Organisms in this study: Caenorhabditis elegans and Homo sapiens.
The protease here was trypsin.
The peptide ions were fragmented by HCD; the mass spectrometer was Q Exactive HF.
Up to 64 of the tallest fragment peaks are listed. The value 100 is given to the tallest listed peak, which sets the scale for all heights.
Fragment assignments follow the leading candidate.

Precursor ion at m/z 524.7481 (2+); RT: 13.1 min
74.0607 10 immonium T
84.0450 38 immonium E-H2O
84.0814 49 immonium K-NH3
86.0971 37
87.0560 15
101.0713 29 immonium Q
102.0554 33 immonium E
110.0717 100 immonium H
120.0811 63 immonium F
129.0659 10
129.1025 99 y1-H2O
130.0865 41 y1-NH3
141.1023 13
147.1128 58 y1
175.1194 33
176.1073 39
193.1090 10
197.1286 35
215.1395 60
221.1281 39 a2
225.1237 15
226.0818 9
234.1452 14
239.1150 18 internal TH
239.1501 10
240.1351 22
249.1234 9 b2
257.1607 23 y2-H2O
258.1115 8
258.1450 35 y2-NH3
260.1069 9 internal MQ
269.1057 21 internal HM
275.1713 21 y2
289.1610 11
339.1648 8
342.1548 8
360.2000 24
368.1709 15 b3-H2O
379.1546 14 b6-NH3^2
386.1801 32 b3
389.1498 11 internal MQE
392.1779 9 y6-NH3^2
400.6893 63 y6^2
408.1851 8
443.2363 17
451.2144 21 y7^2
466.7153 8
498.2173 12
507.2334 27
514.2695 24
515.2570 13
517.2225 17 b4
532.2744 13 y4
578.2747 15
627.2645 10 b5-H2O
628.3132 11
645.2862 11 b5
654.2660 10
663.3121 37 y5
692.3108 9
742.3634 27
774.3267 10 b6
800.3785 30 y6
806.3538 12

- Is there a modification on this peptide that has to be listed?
  No, nothing to report.

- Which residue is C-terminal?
  Lysine, K.

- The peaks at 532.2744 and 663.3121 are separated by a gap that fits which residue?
  gap=131.0377; residue=methionine (M); residue mass=131.0405

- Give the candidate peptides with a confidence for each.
  FTHMQEQK (firm)

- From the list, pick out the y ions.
  y1, y2, y4, y5, y6 and y7.